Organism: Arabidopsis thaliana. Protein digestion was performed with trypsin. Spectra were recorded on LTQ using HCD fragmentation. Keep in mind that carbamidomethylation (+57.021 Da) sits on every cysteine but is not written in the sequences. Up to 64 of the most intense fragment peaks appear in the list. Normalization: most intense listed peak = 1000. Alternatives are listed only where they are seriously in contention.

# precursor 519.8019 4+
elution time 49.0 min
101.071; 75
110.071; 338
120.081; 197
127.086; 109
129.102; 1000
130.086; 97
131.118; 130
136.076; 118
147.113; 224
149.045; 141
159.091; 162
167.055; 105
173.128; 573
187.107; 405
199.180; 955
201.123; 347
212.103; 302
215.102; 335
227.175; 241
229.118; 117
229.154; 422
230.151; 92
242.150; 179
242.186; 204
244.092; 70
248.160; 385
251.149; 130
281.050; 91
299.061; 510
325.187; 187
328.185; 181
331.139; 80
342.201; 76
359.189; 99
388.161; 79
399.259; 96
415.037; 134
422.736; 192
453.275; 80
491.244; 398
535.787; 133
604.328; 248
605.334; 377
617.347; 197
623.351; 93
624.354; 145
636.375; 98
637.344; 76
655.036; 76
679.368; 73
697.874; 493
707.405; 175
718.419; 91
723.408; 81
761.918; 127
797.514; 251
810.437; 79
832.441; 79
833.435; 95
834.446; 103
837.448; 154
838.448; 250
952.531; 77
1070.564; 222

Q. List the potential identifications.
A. LLDVLKPNLPEHAFLQTK (confident, 99%)

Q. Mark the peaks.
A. 147.113 y1+; 248.160 y2+; 636.375 y5+; 707.405 y6+; 422.736 y7++; 1070.564 y9+; 535.787 y9++; 697.874 y12++; 761.918 y13++; 617.347 y16+++; 655.036 y17+++; 227.175 b2+; 342.201 b3+; 129.102 y1-H2O+; 130.086 y1-NH3+; 230.151 y2-H2O+; 359.189 y3-NH3+; 199.180 a2+; 325.187 int PNL; 328.185 int LDV; 101.071 Imm-Q; 110.071 Imm-H; 120.081 Imm-F

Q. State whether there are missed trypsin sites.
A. The peptide contains none.

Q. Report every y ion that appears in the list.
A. y1, y2, y5, y6, y7, y9, y12, y13, y16 and y17.

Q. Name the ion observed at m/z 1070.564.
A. m/z: 1070.564 | Ion: y9+ | Description: the last 9 residues (PEHAFLQTK), charge 1+

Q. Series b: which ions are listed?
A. b2 and b3.